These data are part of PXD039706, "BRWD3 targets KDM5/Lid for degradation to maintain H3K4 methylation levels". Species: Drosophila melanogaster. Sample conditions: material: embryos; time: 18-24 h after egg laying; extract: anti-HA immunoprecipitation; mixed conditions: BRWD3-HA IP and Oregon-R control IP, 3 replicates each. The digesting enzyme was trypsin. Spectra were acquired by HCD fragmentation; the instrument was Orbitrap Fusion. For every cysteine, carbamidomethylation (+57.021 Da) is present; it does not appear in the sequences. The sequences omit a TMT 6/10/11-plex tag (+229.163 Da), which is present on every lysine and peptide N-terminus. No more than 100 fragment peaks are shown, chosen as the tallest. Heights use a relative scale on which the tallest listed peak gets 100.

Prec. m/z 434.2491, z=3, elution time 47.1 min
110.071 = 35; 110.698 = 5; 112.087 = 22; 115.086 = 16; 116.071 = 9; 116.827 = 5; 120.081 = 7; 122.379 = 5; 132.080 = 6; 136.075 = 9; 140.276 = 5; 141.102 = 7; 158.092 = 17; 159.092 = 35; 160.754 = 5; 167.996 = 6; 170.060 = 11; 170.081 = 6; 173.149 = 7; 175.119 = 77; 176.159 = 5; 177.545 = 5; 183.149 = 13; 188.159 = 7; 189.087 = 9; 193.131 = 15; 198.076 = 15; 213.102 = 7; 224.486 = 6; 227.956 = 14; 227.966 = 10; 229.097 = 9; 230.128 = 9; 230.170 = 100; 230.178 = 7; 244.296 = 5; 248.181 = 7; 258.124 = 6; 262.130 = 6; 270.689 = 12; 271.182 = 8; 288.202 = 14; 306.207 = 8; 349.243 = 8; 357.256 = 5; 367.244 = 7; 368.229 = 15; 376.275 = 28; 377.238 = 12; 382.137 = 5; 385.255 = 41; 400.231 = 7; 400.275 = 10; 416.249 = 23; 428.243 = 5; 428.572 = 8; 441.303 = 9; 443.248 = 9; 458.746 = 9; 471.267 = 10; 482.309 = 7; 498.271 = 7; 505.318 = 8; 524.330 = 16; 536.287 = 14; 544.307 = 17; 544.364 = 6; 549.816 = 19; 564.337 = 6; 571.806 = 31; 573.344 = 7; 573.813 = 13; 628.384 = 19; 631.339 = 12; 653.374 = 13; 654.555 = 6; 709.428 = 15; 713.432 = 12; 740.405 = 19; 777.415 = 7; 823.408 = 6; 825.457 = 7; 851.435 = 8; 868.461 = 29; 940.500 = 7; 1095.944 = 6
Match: WQSERPLR
Assignment confidence: firm
Lower-ranked matches: nothing close
Modified residues: only the fixed ones | Formula: C55[13C]4H94N17[15N]O15 | Theoretical neutral mass: 1299.7251 Da | Explained intensity: 46% | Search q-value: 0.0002 | Protein: Open rectifier potassium channel protein 1 (Ork1, Q94526) | Precursor neutral mass: 1299.725 Da | Order not fixed by the main ion series: none
Matched peaks: [(112.087, "imm. R-NH3"), (158.092, "y1-NH3"), (159.092, "imm. W"), (175.119, "y1"), (193.131, "y3(2+)"), (230.170, "whole tag"), (271.182, "y4(2+)"), (288.202, "y2"), (367.244, "y3-H2O"), (368.229, "y3-NH3"), (385.255, "y3"), (416.249, "b1"), (428.243, "precursor-H2O(3+)"), (428.572, "precursor-NH3(3+)"), (443.248, "y7(2+)"), (458.746, "b5(2+)"), (498.271, "b6-H2O(2+)"), (524.330, "y4-NH3"), (544.307, "b2"), (631.339, "b3"), (653.374, "y5-NH3"), (740.405, "y6-NH3"), (868.461, "y7-NH3")]